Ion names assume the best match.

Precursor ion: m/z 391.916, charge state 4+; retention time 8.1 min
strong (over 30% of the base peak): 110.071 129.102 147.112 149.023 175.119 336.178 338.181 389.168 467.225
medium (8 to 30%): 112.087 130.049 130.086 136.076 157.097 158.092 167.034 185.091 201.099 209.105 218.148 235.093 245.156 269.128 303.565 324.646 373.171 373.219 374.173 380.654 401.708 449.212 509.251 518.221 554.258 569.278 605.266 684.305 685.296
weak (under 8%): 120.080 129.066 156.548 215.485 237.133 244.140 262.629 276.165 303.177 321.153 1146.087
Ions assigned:
y1 +R 175.119
y2 +Y 338.181
y3 +E 467.225
y4 +S 554.258
y5 2+ +S 321.153
b2 +AH 209.105
b6 2+ 324.646
b7 2+ +E 389.168
y1-NH3 158.092
y3-H2O 449.212
b7-NH3 2+ 380.654
imm. H 110.071
imm. R-NH3 112.087
imm. Y 136.076
Hits: {"AHHSSQEM(+15.99)SSEYR": "99%"}
Formula: C62H93N21O25S | Calculated mass: 1563.6372 Da | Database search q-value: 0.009 | Protein match: Ethanolamine-phosphate cytidylyltransferase (PCYT2, Q5EA75) | Protein positions: 159-171 | Observed mass: 1563.635 Da | Residues whose order the peaks leave open: A1-H2, H3-Q6

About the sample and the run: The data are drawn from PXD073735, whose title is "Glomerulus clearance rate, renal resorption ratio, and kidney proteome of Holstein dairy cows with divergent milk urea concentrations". The sample under study is from Bos taurus. Experimental condition: strain: German Holstein; material: kidney cortex and medulla; medium: total mixed ration, 15% crude protein. Enzyme: trypsin. Acquired on Q Exactive HF.